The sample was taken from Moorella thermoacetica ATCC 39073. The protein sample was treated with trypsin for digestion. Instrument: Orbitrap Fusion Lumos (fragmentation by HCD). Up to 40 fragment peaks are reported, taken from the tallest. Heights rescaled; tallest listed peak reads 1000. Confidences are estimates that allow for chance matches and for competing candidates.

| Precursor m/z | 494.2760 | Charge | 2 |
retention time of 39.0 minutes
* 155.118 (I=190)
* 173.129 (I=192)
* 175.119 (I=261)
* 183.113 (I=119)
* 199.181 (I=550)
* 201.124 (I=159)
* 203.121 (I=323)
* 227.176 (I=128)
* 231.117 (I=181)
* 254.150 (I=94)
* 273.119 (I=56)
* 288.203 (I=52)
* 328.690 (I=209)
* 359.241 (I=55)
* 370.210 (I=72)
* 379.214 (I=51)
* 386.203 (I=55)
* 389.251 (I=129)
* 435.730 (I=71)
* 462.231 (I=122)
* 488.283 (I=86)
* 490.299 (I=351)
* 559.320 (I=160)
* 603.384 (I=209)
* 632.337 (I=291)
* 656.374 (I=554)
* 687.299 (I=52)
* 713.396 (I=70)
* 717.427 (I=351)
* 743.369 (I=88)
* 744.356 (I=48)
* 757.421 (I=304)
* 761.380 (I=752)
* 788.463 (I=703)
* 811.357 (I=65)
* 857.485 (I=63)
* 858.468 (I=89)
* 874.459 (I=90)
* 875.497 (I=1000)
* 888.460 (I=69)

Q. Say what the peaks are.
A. 175.119 y1+ +R, 462.231 y4+ +TAD, 632.337 y6+ +GL, 761.380 y7+ +E, 874.459 y8+ +I, 227.176 b2+ +LI, 273.119 y2-NH3+, 743.369 y7-H2O+, 744.356 y7-NH3+, 199.181 a2+

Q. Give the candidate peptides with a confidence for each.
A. {"LIEGLTADR": "almost certain"}
Probably mixed in: VMTPAEALR [z=2] - 231.117 b2+, 288.203 y2+, 359.241 y3+, 488.283 y4+, 559.320 y5+, 656.374 y6+, 757.421 y7+, 888.460 y8+